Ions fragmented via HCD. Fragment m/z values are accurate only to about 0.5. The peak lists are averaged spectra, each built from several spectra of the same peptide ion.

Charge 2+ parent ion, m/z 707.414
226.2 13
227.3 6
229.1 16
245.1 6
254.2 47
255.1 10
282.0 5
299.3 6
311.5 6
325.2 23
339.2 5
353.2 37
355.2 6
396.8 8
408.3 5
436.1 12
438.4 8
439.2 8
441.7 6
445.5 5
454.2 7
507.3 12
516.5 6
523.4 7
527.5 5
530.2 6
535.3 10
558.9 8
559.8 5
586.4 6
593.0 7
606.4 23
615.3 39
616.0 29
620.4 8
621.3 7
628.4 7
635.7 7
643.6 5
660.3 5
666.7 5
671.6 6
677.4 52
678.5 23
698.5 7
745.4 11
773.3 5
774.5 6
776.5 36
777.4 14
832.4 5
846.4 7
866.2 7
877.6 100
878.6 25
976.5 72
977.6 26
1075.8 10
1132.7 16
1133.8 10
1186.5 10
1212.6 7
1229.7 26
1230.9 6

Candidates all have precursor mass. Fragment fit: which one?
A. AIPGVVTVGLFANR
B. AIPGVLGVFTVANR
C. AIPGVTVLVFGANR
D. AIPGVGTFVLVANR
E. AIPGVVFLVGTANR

A
How many b and y ions match? 15 for A, 9 for B, 10 for C, 9 for D and 11 for E.

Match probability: 99%
Explained peaks: y8 (877.6), y9 (976.5), y6 (677.4), a3 (254.2), y12²⁺ (615.3), y7 (776.5), y9 13C (977.6), y12 (1229.7), y8 13C (878.6), y12-H2O²⁺ (606.4), y6 13C (678.5), y11 (1132.7), y7 13C (777.4), y4 (507.3), y10 (1075.8), y11 13C (1133.8), b5 (438.4), y5 (620.4), parent-H2O²⁺ (698.5), y12 13C (1230.9), b4 (339.2), y6-NH3 (660.3)